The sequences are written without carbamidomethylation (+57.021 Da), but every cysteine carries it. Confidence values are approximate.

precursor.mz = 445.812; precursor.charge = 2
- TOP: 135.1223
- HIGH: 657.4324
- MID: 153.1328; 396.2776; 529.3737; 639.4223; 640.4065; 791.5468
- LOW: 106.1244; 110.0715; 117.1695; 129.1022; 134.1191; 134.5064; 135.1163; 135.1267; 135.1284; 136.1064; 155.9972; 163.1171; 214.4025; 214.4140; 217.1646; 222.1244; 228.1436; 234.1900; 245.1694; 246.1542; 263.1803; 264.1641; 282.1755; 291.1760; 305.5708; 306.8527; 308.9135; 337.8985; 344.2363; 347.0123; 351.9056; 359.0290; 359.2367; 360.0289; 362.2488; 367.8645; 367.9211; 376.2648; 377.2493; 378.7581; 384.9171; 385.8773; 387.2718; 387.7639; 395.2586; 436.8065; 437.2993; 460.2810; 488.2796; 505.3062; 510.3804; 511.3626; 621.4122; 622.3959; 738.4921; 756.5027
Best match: VK[Label:13C(6)]QK[Label:13C(6)]LEK[Label:13C(6)]
How sure: very high
Matched intensity: 78% | Backbone bonds with an ion: 6 of 6 | Measured neutral mass: 889.609 Da | Order not shown by the fragments: none
Assignments:
135.1223  y1-H2O
136.1064  y1-NH3
153.1328  y1
217.1646  b2-NH3
234.1900  b2
263.1803  int. K[Label:13C(6)]Q
264.1641  y2-H2O
282.1755  y2
344.2363  b3-H2O
362.2488  b3
376.2648  int. QK[Label:13C(6)]L
377.2493  y3-H2O
387.2718  y6-H2O++
387.7639  y6-NH3++
395.2586  y3
396.2776  y6++
436.8065  precursor-H2O++
437.2993  precursor-NH3++
505.3062  int. QK[Label:13C(6)]LE
510.3804  int. K[Label:13C(6)]QK[Label:13C(6)]L
511.3626  y4-H2O
529.3737  y4
639.4223  y5-H2O
640.4065  y5-NH3
657.4324  y5
738.4921  b6
791.5468  y6

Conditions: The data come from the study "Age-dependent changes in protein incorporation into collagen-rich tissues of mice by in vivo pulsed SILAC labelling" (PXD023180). Organism: Mus musculus. Experimental condition: treatment: pulsed SILAC heavy lysine diet. Enzyme: trypsin. Fragmentation mode: HCD.